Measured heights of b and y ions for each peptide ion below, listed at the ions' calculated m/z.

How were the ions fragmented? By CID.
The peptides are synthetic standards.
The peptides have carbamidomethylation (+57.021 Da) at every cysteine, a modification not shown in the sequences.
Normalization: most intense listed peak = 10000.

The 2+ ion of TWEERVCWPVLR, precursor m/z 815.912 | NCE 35
288.134,746 (b2)
288.203,746 (y2)
387.271,339 (y3)
401.198,239 (b6^2)
415.721,218 (y6^2)
417.177,384 (b3)
465.255,119 (y7^2)
481.213,246 (b7^2)
484.324,2034 (y4)
543.305,5640 (y8^2)
546.219,344 (b4)
574.253,459 (b8^2)
607.827,10000 (y9^2)
622.779,497 (b9^2)
670.404,3157 (y5)
672.314,559 (b10^2)
672.348,559 (y10^2)
702.321,1945 (b5)
728.856,580 (b11^2)
765.388,1316 (y11^2)
801.389,981 (b6)
830.434,2290 (y6)
929.503,2600 (y7)
961.420,1089 (b7)
1085.604,105 (y8)
1147.499,2313 (b8)
1214.646,92 (y9)
1244.552,217 (b9)
1343.620,1813 (b10)
1343.689,1813 (y10)
1456.704,2686 (b11)

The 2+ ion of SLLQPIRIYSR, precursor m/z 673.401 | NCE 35
201.123,4119 (b2)
262.151,1501 (y2)
314.207,5596 (b3)
347.703,425 (y5^2)
404.756,459 (b7^2)
425.214,4028 (y3)
442.266,1238 (b4)
452.772,8120 (y7^2)
461.298,1047 (b8^2)
516.801,3728 (y8^2)
538.298,7656 (y4)
539.319,2301 (b5)
573.343,5464 (y9^2)
586.345,511 (b10^2)
629.885,1956 (y10^2)
652.403,4084 (b6)
694.399,888 (y5)
807.484,602 (y6)
808.504,4868 (b7)
904.536,8716 (y7)
921.588,2856 (b8)
1032.595,1394 (y8)
1084.651,4304 (b9)
1145.679,667 (y9)
1171.683,10000 (b10)

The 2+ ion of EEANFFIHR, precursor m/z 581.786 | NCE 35
175.119,1582 (y1)
259.092,1074 (b2)
312.178,7485 (y2)
330.130,311 (b3)
360.203,617 (y5^2)
417.224,2233 (y6^2)
425.262,7485 (y3)
444.173,1499 (b4)
452.743,10000 (y7^2)
494.730,318 (b8^2)
517.264,3345 (y8^2)
591.241,673 (b5)
719.399,6406 (y5)
738.309,965 (b6)
833.442,4458 (y6)
851.393,626 (b7)
904.479,4448 (y7)
988.452,2979 (b8)
1033.521,77 (y8)

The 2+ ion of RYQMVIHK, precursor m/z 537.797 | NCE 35
284.172,1041 (y2)
290.139,9 (b4^2)
314.186,10 (y5^2)
320.172,39 (b2)
339.673,67 (b5^2)
378.215,12 (y6^2)
396.215,67 (b6^2)
397.256,603 (y3)
448.230,265 (b3)
459.747,42 (y7^2)
464.745,4675 (b7^2)
496.324,224 (y4)
579.271,353 (b4)
627.365,134 (y5)
678.339,1986 (b5)
755.423,52 (y6)
791.423,10000 (b6)
918.487,265 (y7)
928.482,3584 (b7)

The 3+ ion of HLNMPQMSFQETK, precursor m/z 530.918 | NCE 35
183.100,304 (b3^2)
189.105,78 (y3^2)
248.160,1102 (y2)
251.150,1532 (b2)
253.134,321 (y4^2)
297.147,1040 (b5^2)
326.669,712 (y5^2)
361.176,6758 (b6^2)
365.193,1035 (b3)
370.185,2207 (y6^2)
377.203,1440 (y3)
426.696,6631 (b7^2)
435.705,3374 (y7^2)
470.212,4731 (b8^2)
496.234,7979 (b4)
499.734,1593 (y8^2)
505.262,3831 (y4)
543.747,944 (b9^2)
548.261,3530 (y9^2)
593.286,848 (b5)
607.776,1143 (b10^2)
613.781,804 (y10^2)
652.330,4385 (y5)
672.297,2030 (b11^2)
721.345,8892 (b6)
722.821,4792 (b12^2)
727.344,434 (y12^2)
739.362,10000 (y6)
852.385,2598 (b7)
870.403,7720 (y7)
939.418,413 (b8)
998.461,460 (y8)
1086.486,136 (b9)
1095.514,83 (y9)

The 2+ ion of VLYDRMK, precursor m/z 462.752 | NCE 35
147.113,233 (y1)
213.160,1542 (b2)
275.144,19 (y4^2)
278.153,127 (y2)
324.179,4 (b5^2)
356.676,2496 (y5^2)
376.223,207 (b3)
413.218,2048 (y6^2)
434.254,4094 (y3)
491.250,760 (b4)
549.281,1105 (y4)
647.351,229 (b5)
712.345,10000 (y5)
778.392,865 (b6)
825.429,613 (y6)

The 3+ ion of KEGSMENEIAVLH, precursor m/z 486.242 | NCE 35
156.077,273 (y1)
158.087,8 (b3^2)
220.137,78 (y4^2)
258.145,72 (b2)
267.123,13 (b5^2)
269.161,450 (y2)
276.679,1116 (y5^2)
315.166,41 (b3)
331.644,195 (b6^2)
341.200,86 (y6^2)
368.229,1683 (y3)
388.666,333 (b7^2)
398.222,764 (y7^2)
402.198,208 (b4)
439.266,10000 (y4)
453.187,4641 (b8^2)
462.743,233 (y8^2)
509.729,3113 (b9^2)
528.263,82 (y9^2)
533.239,503 (b5)
545.248,940 (b10^2)
552.350,3459 (y5)
594.782,188 (b11^2)
600.290,123 (y11^2)
651.324,199 (b12^2)
662.281,917 (b6)
664.811,222 (y12^2)
681.393,431 (y6)
776.324,292 (b7)
795.436,212 (y7)
905.367,1331 (b8)
924.479,7 (y8)
1018.451,24 (b9)
1089.488,5 (b10)
1188.557,3 (b11)

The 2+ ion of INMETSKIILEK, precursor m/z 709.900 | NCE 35
228.134,886 (b2)
276.155,619 (y2)
359.175,653 (b3)
372.255,139 (y6^2)
389.239,1783 (y3)
459.242,280 (b8^2)
466.295,379 (y8^2)
488.217,811 (b4)
502.324,1676 (y4)
515.784,180 (b9^2)
530.816,490 (y9^2)
572.326,722 (b10^2)
589.265,319 (b5)
596.336,10000 (y10^2)
615.408,2288 (y5)
653.358,6577 (y11^2)
676.297,634 (b6)
743.503,844 (y6)
804.392,630 (b7)
830.535,2006 (y7)
917.476,1536 (b8)
931.582,4260 (y8)
1030.560,1819 (b9)
1060.625,3091 (y9)
1143.644,1974 (b10)
1191.665,3162 (y10)
1272.687,1686 (b11)
1305.708,220 (y11)

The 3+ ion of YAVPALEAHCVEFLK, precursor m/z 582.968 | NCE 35
235.108,1884 (b2)
260.197,28 (y2)
318.192,1 (y5^2)
334.176,972 (b3)
398.207,4 (y6^2)
407.265,60 (y3)
431.229,20 (b4)
466.737,15 (y7^2)
502.255,192 (y8^2)
502.266,192 (b5)
536.308,24 (y4)
556.763,20 (b10^2)
566.776,70 (y9^2)
606.298,16 (b11^2)
615.350,27 (b6)
623.318,36 (y10^2)
635.376,15 (y5)
658.837,185 (y11^2)
707.363,10000 (y12^2)
744.353,50 (b13^2)
744.393,50 (b7)
756.898,4868 (y13^2)
792.416,900 (y14^2)
795.407,39 (y6)
800.895,11 (b14^2)
815.430,10 (b8)
932.466,41 (y7)
1003.503,17 (y8)
1132.546,16 (y9)
1245.630,3 (y10)
1340.630,3 (b12)

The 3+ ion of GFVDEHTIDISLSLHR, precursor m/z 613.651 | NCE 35
175.119,259 (y1)
205.097,709 (b2)
213.135,171 (y3^2)
256.651,360 (y4^2)
304.166,607 (b3)
312.178,1112 (y2)
313.193,927 (y5^2)
343.151,551 (b6^2)
356.709,959 (y6^2)
413.251,2310 (y7^2)
419.193,336 (b4)
425.262,2205 (y3)
450.217,602 (b8^2)
470.764,730 (y8^2)
512.294,6724 (y4)
527.306,876 (y9^2)
564.272,3447 (b10^2)
607.788,1458 (b11^2)
625.378,2242 (y5)
646.359,2681 (y11^2)
664.330,1035 (b12^2)
685.294,1677 (b6)
707.846,564 (b13^2)
710.881,3518 (y12^2)
712.410,4060 (y6)
764.388,711 (b14^2)
768.394,9883 (y13^2)
786.342,549 (b7)
817.928,10000 (y14^2)
825.494,1157 (y7)
832.918,495 (b15^2)
891.463,404 (y15^2)
899.426,499 (b8)
940.521,917 (y8)
1014.453,2312 (b9)
1053.605,377 (y9)
1127.537,595 (b10)
1154.653,144 (y10)
1214.569,466 (b11)
1327.653,49 (b12)
1414.685,14 (b13)

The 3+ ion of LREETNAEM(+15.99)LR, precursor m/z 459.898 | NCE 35
175.119,1108 (y1)
200.121,88 (b3^2)
218.123,209 (y3^2)
264.642,108 (b4^2)
270.192,690 (b2)
282.644,1031 (y4^2)
288.203,2173 (y2)
315.166,1350 (b5^2)
318.163,4675 (y5^2)
372.188,5322 (b6^2)
375.184,3137 (y6^2)
399.235,6924 (b3)
407.706,5776 (b7^2)
425.708,847 (y7^2)
435.238,8081 (y3)
472.228,1956 (b8^2)
490.229,35 (y8^2)
528.278,1938 (b4)
545.745,1032 (b9^2)
554.751,113 (y9^2)
564.281,10000 (y4)
602.287,757 (b10^2)
629.325,2649 (b5)
632.801,127 (y10^2)
635.318,6118 (y5)
743.368,2352 (b6)
749.361,714 (y6)
814.405,706 (b7)
850.409,52 (y7)
943.448,32 (b8)
1090.483,24 (b9)

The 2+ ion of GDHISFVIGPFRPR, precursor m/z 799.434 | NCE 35
272.172,99 (y2)
310.115,196 (b3)
423.199,99 (b4)
428.273,31 (y3)
471.288,11 (y8^2)
510.231,112 (b5)
512.267,15 (b10^2)
544.822,31 (y9^2)
575.341,14 (y4)
588.338,166 (y10^2)
644.880,164 (y11^2)
657.299,145 (b6)
672.394,180 (y5)
712.378,453 (b13^2)
713.409,10000 (y12^2)
729.415,489 (y6)
756.367,368 (b7)
770.923,34 (y13^2)
842.500,298 (y7)
869.452,306 (b8)
926.473,178 (b9)
941.568,110 (y8)
1023.526,17 (b10)
1088.636,129 (y9)
1170.594,30 (b11)
1175.668,267 (y10)
1288.752,34 (y11)
1326.695,193 (b12)
1423.748,37 (b13)
1425.811,3 (y12)

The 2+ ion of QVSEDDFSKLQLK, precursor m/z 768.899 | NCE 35
228.134,617 (b2)
260.197,1342 (y2)
315.166,339 (b3)
388.255,1384 (y3)
432.271,410 (y7^2)
444.209,432 (b4)
489.785,1837 (y8^2)
501.340,4231 (y4)
547.298,2126 (y9^2)
559.236,983 (b5)
575.275,900 (b10^2)
611.819,1100 (y10^2)
629.434,1608 (y5)
639.304,862 (b11^2)
655.335,10000 (y11^2)
674.263,1351 (b6)
695.846,2659 (b12^2)
704.870,3208 (y12^2)
716.466,3691 (y6)
821.331,440 (b7)
863.535,6353 (y7)
908.363,739 (b8)
978.562,6094 (y8)
1036.458,682 (b9)
1093.589,3269 (y9)
1149.542,1187 (b10)
1222.631,1295 (y10)
1277.601,1453 (b11)
1309.663,6665 (y11)
1390.685,1055 (b12)
1408.732,168 (y12)